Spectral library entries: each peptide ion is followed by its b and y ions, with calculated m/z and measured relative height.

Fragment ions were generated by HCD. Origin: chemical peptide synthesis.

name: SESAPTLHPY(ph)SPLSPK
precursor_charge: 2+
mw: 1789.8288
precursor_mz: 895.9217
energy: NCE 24
Mz: [147.113, 217.082, 244.166, 304.114, 331.198, 375.151, 541.334, 553.258, 573.251, 609.800, 628.366, 686.336, 708.850, 744.368, 787.884, 822.869, 823.394, 871.396, 968.449, 1105.508, 1163.477, 1218.592, 1250.509, 1319.640, 1416.692, 1460.646, 1547.678]
I: [3, 4, 57, 3, 53, 3, 8, 6, 3, 1, 3, 11, 100, 18, 46, 1, 75, 2, 99, 43, 3, 5, 5, 3, 12, 25, 14]
annotation: ["y1", "b2", "y2", "b3", "y3", "b4", "y5", "y9(2+)", "b6", "y10(2+)", "y6", "b7", "y12(2+)", "y13(2+)", "y14(2+)", "b15(2+)", "b8", "y7", "y8", "y9", "b10", "y10", "b11", "y11", "y12", "b13", "b14"]

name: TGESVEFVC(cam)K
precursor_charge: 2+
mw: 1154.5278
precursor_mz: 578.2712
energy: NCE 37
Mz: [147.113, 159.076, 288.119, 307.143, 375.151, 406.212, 553.280, 682.323, 781.391, 868.423, 997.466, 1054.487]
I: [21, 65, 17, 100, 6, 32, 30, 34, 15, 27, 8, 7]
annotation: ["y1", "b2", "b3", "y2", "b4", "y3", "y4", "y5", "y6", "y7", "y8", "y9"]

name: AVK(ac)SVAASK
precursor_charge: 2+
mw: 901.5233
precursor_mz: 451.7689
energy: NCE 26
Mz: [147.113, 171.113, 234.145, 305.182, 341.218, 366.716, 376.219, 416.250, 428.250, 475.287, 562.320, 598.356, 732.425, 831.493]
I: [7, 50, 14, 12, 29, 67, 19, 32, 7, 15, 87, 1, 100, 2]
annotation: ["y1", "b2", "y2", "y3", "b3", "y7(2+)", "y4", "y8(2+)", "b4", "y5", "y6", "b6", "y7", "y8"]

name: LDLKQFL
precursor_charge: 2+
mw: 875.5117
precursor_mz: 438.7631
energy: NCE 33
Mz: [132.102, 229.118, 279.170, 407.229, 535.324, 598.356, 648.408, 745.424, 763.435]
I: [100, 91, 24, 28, 56, 52, 45, 19, 44]
annotation: ["y1", "b2", "y2", "y3", "y4", "b5", "y5", "b6", "y6"]